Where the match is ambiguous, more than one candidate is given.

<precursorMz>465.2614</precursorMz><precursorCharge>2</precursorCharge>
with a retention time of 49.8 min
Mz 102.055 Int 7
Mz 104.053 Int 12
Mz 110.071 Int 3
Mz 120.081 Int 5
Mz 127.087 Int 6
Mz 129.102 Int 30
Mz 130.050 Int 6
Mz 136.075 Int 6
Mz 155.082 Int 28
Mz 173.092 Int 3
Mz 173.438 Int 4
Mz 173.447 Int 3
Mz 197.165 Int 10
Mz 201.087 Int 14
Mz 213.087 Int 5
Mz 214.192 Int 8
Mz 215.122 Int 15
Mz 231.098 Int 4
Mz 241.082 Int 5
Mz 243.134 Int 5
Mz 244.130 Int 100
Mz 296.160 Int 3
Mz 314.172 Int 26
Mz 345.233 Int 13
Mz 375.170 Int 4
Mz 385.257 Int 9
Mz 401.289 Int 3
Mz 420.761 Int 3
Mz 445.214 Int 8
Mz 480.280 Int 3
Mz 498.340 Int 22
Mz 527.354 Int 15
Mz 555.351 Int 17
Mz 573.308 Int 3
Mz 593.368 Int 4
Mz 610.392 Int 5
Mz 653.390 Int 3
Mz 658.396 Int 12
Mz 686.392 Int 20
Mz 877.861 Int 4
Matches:
1. KIAELMPGA (0.90)
Molecular formula: C41H72N10O12S
Calculated monoisotopic mass: 928.5052 Da
Explained intensity: 51%
Backbone bonds with an ion: 2 of 8
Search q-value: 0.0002
Organism: Homo sapiens
Neutral mass: 928.508 Da
Order not shown by the fragments: K1-L5, P7-A9
Identified fragments:
244.130	y3
375.170	y4
555.351	b5
686.392	b6
214.192	a2
527.354	a5
658.396	a6
296.160	int(IAE-H2O)
314.172	int(IAE)
445.214	int(AELM)
102.055	Imm-E
104.053	Imm-M

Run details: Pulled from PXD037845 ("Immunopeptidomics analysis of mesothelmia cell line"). The biological source of the sample is Homo sapiens. Cryomilled cells lysed in IGEPAL buffer; HLA-I complexes captured with W6/32 antibody, eluted with 10% acetic acid, RP-HPLC fractionated into 48 fractions concatenated to 10; nanoLC C18 Orbitrap Fusion DDA, HCD, no enzyme. Proteolytic digestion was not part of the sample preparation. The instrument was Orbitrap Fusion.